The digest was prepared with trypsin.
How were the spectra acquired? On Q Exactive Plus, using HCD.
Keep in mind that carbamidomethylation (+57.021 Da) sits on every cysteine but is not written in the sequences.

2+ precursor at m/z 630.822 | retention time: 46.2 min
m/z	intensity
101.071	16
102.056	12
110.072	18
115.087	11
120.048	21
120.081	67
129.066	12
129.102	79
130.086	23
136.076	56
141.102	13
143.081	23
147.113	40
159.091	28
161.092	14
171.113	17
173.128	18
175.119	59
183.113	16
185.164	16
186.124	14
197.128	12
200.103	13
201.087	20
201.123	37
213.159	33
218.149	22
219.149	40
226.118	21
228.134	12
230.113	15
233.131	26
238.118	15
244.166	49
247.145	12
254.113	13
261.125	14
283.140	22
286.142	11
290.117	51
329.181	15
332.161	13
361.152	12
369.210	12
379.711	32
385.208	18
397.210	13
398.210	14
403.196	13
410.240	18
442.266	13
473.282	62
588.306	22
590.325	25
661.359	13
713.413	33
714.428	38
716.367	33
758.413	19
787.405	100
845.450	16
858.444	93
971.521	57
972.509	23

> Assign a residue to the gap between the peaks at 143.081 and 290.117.
Peak-to-peak difference 147.036; matches methionine (M) with oxidation, residue mass 147.035.

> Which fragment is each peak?
175.119 y1 +R, 473.282 y4 +VAQ, 588.306 y5 +D, 716.367 y6 +Q, 787.405 y7 +A, 858.444 y8 +A, 971.521 y9 +L, 143.081 b2 +AA, 290.117 b3 +M[Oxidation], 403.196 b4 +L, 385.208 y7-18^2+, 226.118 b3-64, 410.240 b5-64, 115.087 a2, 332.161 int AM[Oxidation]L, 101.071 Q immonium

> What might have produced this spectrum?
AAM[Oxidation]LAAQDVAQR (confidence 0.99)

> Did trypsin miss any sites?
No missed sites.

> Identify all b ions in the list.
b2, b3 and b4.

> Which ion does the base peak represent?
The ion at m/z 787.405 is y7, corresponding to the last 7 residues (AQDVAQR), charge 1+.